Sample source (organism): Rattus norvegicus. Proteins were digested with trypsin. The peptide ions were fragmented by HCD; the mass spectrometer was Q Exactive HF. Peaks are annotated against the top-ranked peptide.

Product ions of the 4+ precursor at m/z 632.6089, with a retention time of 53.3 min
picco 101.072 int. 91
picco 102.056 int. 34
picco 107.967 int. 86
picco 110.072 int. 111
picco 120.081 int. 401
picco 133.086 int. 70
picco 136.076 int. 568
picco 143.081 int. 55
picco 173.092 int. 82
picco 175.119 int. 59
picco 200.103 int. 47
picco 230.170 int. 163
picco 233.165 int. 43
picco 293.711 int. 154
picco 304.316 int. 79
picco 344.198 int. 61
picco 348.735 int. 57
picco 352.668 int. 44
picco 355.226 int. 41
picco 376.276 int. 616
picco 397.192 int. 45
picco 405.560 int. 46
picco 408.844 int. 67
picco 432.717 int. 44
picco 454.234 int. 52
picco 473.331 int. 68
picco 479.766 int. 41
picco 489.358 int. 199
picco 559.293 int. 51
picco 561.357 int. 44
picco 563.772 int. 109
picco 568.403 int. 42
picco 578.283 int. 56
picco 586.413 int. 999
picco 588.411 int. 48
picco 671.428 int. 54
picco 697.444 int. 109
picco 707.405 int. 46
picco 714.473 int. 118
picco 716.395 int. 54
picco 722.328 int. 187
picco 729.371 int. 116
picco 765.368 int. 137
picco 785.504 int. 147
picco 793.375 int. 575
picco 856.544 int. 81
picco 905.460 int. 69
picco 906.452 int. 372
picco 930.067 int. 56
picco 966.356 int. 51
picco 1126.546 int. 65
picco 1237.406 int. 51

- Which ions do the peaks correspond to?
  376.28 y1
489.36 y2
586.41 y3
293.71 y3++
714.47 y4
785.50 y5
856.54 y6
578.28 b4
722.33 b6
793.38 b7
906.45 b8
1126.55 b10
568.40 y3-H2O
697.44 y4-NH3
729.37 b7-CH4SO
143.08 internal-AA
173.09 internal-TA
200.10 internal-AQ
101.07 imm Q
120.08 imm F
136.08 imm Y
230.17 cleaved tag

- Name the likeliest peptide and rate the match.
  (+229.16)-M(+15.99)GGSSGALYGLFLTAAAQPLK(+229.16) [secure]

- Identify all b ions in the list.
  b4, b6, b7, b8 and b10.

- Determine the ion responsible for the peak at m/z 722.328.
  The m/z 722.328 peak is b6, meaning the first 6 residues (MGGSSG), charge 1+.

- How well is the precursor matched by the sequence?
  The theoretical m/z is 632.6053, which gives an error of +5.7 ppm.

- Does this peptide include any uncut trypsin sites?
  No.